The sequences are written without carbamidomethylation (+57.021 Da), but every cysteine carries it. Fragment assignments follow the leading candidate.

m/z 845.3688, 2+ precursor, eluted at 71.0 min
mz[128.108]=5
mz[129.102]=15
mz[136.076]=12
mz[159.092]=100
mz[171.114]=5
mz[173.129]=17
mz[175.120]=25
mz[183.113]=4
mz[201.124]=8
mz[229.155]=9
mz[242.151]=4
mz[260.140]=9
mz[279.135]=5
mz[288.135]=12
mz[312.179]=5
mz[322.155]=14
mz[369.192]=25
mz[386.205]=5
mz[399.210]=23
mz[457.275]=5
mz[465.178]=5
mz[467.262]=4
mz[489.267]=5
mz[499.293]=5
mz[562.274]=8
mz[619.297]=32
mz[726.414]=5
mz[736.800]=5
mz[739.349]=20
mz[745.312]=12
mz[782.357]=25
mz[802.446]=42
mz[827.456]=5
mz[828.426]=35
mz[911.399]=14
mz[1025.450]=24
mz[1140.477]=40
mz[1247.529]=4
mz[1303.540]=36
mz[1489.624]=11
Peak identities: 136.08 -> imm(Y) | 159.09 -> imm(W) | 173.13 -> a2 | 175.12 -> y1 | 183.11 -> b2-H2O | 201.12 -> b2 | 260.14 -> internal TW-CO | 288.14 -> internal TW | 312.18 -> y2 | 369.19 -> b3-H2O | 399.21 -> y3 | 465.18 -> internal WYD | 562.27 -> y4 | 619.30 -> y5 | 736.80 -> y11-NH3++ | 745.31 -> y11++ | 782.36 -> y6 | 911.40 -> y7 | 1025.45 -> y8 | 1140.48 -> y9 | 1303.54 -> y10 | 1489.62 -> y11
Peptide: VTWYDNEYGYSHR
Chance of being right: 0.90
Mods: none | Molecular formula: C77H100N20O24 | Monoisotopic mass: 1688.7219 Da | Intensity explained: 70% | Backbone bonds with an ion: 11 of 12 | Source protein: Glyceraldehyde-3-phosphate dehydrogenase (NEMVEDRAFT_v1g243086, A7S5Y2) | Residues: 310-322

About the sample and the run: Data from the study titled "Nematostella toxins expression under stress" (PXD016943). The sample material stems from Nematostella vectensis. Enzyme used for proteolysis: trypsin. Instrument and fragmentation method: Q Exactive, HCD.